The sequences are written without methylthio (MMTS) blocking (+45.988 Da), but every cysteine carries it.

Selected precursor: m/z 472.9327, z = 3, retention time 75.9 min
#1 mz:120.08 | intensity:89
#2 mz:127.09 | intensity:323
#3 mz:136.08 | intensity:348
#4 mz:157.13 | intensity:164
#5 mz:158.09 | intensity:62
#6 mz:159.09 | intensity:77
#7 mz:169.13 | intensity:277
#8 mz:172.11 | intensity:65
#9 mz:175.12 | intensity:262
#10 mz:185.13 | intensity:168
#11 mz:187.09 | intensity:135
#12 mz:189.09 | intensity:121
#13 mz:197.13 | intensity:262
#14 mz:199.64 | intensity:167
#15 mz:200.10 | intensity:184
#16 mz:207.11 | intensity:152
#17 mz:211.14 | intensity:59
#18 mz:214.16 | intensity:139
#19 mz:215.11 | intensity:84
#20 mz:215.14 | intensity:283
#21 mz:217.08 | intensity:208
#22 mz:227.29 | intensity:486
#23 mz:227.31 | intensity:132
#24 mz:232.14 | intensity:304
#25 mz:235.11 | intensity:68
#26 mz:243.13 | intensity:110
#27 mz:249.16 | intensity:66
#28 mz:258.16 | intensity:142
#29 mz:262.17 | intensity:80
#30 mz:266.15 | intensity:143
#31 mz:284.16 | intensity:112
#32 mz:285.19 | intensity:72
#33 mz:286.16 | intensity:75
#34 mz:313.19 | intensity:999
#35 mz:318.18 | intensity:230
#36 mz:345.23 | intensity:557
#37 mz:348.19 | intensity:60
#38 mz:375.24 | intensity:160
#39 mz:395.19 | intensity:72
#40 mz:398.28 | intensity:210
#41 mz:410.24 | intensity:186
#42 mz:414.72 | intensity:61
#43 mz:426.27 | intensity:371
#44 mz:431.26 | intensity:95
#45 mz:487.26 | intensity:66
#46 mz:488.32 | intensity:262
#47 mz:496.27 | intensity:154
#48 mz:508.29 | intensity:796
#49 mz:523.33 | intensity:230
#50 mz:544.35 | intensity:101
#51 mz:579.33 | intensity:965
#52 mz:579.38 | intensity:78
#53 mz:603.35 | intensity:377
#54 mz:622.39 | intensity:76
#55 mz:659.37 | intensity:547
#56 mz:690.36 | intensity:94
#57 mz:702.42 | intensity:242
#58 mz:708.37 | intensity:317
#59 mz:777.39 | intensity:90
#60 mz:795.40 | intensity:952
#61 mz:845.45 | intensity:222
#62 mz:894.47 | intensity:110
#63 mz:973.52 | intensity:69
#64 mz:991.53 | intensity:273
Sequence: IAQIPVSEAYLGR (very strong, 99%)
PTMs: none | Chemical formula: C64H105N17O19 | Calculated monoisotopic mass: 1415.7773 Da | Precursor mass error: -0.7 ppm | Intensity explained: 67% | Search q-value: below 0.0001 | Source protein: ATP synthase subunit alpha, chloroplastic (atpA, P56757) | Position in protein: 95-107 | Residues the ladder does not order: I1-A2
Labelled peaks: 313.19: b3; 579.33: y5; 795.40: y7; 508.29: y4; 345.23: y3; 426.27: b4; 136.08: Imm-Y; 708.37: y6; 232.14: y2; 169.13: PV-CO internal; 991.53: y9; 175.12: y1; 197.13: PV internal; 523.33: b5; 398.28: a4; 217.08: SE internal; 410.24: AQIP internal; 200.10: AQ internal; 185.13: b2; 157.13: a2; 496.27: y9++; 207.11: AY-CO internal; 266.15: PVS-H2O internal; 189.09: SE-CO internal; 284.16: PVS internal; 894.47: y8; 690.36: y6-H2O; 777.39: y7-H2O; 215.11: y2-NH3; 622.39: b6; 285.19: a3; 973.52: y9-H2O; 235.11: AY internal; 487.26: y9-H2O++; 172.11: AQ-CO internal; 158.09: y1-NH3; 348.19: AYL internal; 211.14: IP internal

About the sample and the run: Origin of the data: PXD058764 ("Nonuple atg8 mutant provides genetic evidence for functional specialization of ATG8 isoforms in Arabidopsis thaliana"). Sample species: Arabidopsis thaliana. Sample details: strain: Col-0; material: seedlings, 7-day-old; extract: streptavidin pull-down of biotinylated proteins, on-bead trypsin digest. The protease here was trypsin. Instrument: Orbitrap Exploris 480, HCD.